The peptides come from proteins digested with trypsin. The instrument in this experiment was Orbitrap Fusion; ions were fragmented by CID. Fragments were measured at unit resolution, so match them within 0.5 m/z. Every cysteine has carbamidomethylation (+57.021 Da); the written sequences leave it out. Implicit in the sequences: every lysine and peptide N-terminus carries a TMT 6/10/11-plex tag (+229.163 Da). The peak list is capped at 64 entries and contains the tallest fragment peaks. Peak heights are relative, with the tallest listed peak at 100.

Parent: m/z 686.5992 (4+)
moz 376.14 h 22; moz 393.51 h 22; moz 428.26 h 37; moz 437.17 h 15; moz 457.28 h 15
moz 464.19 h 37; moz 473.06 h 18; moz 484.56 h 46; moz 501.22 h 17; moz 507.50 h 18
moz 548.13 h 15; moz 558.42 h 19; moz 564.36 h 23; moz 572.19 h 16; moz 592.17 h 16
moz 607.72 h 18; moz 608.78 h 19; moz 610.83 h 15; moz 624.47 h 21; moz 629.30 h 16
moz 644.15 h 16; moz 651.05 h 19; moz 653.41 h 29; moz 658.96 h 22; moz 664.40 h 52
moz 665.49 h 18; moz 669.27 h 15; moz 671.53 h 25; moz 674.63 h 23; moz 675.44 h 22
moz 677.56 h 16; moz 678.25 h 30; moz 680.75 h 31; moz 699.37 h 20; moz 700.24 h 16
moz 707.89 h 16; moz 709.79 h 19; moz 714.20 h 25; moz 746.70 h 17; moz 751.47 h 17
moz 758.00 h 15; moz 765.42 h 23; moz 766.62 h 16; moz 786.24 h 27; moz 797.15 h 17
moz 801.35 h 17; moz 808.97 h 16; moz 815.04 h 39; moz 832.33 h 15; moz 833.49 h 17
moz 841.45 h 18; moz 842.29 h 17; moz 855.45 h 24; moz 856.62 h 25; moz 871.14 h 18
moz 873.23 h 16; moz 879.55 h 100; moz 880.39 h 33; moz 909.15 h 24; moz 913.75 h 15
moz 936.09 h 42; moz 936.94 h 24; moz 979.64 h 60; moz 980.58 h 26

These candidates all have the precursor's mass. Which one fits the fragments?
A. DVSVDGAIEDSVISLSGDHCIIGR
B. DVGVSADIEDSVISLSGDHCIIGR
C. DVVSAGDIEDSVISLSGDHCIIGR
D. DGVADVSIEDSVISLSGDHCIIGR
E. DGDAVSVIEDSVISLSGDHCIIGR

Answer: D

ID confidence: high, 99%
Fragment ions:
464.19,y8^2
664.40,y12^2
714.20,y13^2
815.04,y15^2
879.55,y16^2
936.09,y17^2
979.64,y18^2
501.22,b3
572.19,b4
765.42,b13^2
808.97,b14^2
909.15,b16^2
855.45,b7-H2O